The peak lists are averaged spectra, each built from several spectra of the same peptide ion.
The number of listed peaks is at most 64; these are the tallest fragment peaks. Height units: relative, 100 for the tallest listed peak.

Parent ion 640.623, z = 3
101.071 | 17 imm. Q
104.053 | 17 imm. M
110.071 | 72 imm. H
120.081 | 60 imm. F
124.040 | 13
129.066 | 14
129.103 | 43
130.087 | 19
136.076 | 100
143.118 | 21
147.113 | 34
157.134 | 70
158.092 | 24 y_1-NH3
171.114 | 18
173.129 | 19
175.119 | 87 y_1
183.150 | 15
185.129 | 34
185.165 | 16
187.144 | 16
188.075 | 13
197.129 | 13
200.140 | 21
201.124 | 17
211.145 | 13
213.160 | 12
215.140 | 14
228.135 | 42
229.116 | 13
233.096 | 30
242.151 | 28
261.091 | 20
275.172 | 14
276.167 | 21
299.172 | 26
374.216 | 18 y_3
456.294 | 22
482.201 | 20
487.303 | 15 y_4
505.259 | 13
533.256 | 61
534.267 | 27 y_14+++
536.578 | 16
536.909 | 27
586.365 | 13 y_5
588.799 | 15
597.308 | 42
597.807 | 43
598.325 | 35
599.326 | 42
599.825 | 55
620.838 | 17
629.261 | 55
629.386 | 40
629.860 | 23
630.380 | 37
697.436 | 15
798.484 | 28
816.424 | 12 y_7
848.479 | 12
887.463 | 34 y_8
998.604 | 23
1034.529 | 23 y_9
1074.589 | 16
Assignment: GDM(+15.99)SDVQHFADDVIAQR (confidence 90%)
Modifications: oxidation on M3; Chemical formula: C79H122N24O30S; Calculated mass: 1918.8479 Da; Share of listed intensity explained: 23%

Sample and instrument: The sample originates from Escherichia coli. The peptide ions were fragmented by HCD.